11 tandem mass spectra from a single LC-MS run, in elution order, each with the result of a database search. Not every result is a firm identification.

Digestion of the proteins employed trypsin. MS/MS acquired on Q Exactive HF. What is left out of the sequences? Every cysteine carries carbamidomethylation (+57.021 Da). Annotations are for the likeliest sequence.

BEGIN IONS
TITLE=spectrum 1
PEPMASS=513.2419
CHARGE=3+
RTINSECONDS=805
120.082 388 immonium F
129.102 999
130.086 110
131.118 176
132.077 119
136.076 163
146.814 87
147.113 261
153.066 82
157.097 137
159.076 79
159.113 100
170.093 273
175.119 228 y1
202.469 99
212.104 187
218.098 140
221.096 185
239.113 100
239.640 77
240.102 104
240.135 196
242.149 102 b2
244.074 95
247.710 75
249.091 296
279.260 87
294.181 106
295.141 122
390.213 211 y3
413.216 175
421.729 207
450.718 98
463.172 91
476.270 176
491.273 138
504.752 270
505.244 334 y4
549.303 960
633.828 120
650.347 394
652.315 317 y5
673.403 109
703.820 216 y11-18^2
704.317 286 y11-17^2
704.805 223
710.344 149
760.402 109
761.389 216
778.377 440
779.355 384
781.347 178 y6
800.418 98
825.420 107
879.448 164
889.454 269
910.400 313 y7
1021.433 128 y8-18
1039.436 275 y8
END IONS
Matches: {"IQEKEEEFDNTR": "98%"}
Elemental formula: C64H100N18O26
Mass error: -1.1 ppm
Matched intensity: 24%

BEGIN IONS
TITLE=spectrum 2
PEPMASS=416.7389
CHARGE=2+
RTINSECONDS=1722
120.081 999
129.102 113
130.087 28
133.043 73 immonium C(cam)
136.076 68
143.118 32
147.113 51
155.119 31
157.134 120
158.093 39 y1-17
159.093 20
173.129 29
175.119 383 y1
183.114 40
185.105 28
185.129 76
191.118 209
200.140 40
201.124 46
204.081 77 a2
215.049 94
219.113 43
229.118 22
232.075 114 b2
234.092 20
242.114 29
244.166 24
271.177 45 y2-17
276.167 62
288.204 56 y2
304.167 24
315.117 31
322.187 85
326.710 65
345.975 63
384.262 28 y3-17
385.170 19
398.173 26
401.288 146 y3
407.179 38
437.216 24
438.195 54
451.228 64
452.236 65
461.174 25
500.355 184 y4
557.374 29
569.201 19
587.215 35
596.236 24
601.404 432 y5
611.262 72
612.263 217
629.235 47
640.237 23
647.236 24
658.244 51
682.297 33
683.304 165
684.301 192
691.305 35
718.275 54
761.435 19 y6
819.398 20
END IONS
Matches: {"ACTVLLR": "95%"}
Elemental formula: C35H65N11O10S
Mass error: -0.5 ppm
Matched intensity: 29%

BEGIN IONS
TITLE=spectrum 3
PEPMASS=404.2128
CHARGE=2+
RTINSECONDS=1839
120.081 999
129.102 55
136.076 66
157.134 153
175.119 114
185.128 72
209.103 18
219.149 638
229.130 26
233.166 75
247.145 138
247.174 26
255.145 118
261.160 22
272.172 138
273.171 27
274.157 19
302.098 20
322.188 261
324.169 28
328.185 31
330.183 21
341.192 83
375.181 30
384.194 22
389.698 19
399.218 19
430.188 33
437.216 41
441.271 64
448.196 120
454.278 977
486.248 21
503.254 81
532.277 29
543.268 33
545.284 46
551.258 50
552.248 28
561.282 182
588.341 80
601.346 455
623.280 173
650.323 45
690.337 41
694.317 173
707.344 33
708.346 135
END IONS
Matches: unassigned

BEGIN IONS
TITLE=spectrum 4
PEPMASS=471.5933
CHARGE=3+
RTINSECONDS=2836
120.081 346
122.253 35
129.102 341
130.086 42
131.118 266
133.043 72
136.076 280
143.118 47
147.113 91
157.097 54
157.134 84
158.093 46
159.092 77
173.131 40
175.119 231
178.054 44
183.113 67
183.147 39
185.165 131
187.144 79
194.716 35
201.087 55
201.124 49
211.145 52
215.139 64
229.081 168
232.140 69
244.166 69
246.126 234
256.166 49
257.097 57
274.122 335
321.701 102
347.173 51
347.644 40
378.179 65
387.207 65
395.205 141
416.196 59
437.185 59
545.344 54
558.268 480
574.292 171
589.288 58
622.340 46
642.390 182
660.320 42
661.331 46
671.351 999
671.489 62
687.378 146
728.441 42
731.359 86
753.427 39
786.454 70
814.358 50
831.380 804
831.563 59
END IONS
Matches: unknown

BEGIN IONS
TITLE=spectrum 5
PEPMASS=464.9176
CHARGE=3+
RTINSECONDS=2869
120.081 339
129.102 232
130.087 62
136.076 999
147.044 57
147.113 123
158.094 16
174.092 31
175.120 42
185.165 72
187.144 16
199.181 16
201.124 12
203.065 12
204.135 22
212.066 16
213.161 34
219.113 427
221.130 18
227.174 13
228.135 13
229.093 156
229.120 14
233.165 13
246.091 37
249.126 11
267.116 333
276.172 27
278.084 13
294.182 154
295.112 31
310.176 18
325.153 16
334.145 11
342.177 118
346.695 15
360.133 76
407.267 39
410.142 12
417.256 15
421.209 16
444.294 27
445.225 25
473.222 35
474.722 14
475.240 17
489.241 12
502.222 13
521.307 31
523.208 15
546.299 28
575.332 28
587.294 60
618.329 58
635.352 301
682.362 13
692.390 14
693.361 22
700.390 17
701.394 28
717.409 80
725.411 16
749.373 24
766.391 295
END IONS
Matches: unknown

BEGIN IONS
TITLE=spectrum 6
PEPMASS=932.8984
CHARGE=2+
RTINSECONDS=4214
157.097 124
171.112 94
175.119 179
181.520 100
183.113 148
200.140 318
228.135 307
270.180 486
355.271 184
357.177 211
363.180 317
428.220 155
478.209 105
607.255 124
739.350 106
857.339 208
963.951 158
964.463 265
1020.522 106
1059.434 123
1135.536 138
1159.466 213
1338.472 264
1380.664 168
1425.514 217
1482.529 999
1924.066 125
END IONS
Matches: none found

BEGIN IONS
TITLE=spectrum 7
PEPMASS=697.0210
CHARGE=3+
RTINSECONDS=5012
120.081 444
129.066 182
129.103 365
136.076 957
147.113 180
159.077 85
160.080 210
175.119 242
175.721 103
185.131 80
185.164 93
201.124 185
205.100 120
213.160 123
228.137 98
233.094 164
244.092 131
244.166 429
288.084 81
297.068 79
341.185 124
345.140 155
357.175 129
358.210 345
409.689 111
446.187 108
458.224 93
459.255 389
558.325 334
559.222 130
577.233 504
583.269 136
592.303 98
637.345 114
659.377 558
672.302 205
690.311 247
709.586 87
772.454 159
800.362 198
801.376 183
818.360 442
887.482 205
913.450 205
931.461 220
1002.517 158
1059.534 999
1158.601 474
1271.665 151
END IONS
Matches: unknown

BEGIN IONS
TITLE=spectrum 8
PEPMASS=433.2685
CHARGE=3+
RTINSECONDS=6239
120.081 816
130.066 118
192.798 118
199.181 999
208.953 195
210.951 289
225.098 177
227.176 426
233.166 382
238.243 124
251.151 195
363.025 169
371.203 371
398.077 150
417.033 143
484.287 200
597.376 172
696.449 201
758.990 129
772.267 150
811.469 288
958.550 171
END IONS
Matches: none found

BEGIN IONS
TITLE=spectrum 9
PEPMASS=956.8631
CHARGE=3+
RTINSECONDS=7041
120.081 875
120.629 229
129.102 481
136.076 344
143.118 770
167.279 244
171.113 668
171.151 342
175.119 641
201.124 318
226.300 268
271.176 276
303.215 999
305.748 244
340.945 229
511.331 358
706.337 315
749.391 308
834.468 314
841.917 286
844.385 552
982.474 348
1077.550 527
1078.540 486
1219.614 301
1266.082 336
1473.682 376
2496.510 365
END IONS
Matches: no confident match

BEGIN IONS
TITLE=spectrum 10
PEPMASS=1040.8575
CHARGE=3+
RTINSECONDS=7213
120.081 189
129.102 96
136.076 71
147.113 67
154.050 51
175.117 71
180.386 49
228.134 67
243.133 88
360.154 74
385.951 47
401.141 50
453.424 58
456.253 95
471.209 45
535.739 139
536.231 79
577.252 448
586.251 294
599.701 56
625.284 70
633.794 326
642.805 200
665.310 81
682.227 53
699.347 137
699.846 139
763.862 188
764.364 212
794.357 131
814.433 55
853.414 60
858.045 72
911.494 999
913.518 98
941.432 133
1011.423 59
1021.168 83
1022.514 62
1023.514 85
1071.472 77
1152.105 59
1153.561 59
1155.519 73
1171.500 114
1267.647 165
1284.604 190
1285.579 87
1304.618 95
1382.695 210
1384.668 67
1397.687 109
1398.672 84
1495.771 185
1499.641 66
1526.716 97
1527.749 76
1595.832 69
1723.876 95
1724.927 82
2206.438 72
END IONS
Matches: not identified

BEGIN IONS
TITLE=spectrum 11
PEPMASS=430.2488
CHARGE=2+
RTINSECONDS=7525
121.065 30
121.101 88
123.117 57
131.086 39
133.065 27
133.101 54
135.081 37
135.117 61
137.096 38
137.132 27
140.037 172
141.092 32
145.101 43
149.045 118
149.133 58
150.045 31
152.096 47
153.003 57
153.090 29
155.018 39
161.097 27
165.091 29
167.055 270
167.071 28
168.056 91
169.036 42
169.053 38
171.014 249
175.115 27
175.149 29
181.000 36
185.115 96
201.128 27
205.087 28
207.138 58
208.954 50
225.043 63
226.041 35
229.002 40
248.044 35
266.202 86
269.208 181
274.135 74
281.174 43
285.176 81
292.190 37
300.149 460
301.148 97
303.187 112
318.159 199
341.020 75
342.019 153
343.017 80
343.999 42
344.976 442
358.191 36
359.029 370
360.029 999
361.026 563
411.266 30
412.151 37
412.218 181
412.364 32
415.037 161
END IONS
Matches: none found